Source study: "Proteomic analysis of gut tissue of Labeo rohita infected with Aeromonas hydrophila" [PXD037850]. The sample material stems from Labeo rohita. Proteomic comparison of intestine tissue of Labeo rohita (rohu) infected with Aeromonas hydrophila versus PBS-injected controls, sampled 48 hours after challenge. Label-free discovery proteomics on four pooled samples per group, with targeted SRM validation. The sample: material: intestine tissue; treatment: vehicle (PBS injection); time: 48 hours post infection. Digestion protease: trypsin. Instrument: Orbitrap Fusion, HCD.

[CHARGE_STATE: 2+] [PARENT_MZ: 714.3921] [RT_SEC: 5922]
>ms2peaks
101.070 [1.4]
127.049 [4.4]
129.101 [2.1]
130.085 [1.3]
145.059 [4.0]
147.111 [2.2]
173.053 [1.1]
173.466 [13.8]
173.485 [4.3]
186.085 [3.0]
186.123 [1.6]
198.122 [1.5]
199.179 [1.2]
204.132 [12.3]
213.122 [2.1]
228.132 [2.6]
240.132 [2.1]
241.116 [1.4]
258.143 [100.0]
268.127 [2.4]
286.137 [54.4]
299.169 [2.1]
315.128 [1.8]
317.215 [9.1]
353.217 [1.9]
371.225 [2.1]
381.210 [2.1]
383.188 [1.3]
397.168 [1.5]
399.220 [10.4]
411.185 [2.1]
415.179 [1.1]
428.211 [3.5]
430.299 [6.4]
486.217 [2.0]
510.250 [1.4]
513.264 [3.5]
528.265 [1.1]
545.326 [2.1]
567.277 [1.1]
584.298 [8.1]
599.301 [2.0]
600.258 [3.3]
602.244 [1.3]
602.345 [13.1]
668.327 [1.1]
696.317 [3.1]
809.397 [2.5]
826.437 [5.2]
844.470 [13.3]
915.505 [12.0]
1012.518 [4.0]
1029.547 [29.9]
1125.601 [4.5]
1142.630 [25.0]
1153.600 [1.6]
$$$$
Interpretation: (+57.02)-DLLNAELGDILGK (confidence 50%); else D(+57.02)LLNAELGDILGK (confidence 35%)
Positional isomers that this scan does not fully resolve.
Protein: Ictacalcin (H4Q32_017649, A0ABQ8LXC8)
Position in protein: 156-168
Peak assignments (best match): 147.111 -> y1 | 204.132 -> y2 | 317.215 -> y3 | 430.299 -> y4 | 545.326 -> y5 | 602.345 -> y6 | 844.470 -> y8 | 915.505 -> y9 | 1029.547 -> y10 | 1142.630 -> y11 | 173.053 -> b1 | 286.137 -> b2 | 399.220 -> b3 | 513.264 -> b4 | 584.298 -> b5 | 129.101 -> y1-H2O | 130.085 -> y1-NH3 | 186.123 -> y2-H2O | 1012.518 -> y10-NH3 | 1125.601 -> y11-NH3 | 268.127 -> b2-H2O | 381.210 -> b3-H2O | 567.277 -> b5-NH3 | 696.317 -> b6-NH3 | 809.397 -> b7-NH3 | 145.059 -> a1 | 258.143 -> a2 | 371.225 -> a3 | 186.085 -> int(NA) | 228.132 -> int(LN) | 299.169 -> int(LNA) | 315.128 -> int(NAE) | 415.179 -> int(ELGD) | 428.211 -> int(LNAE)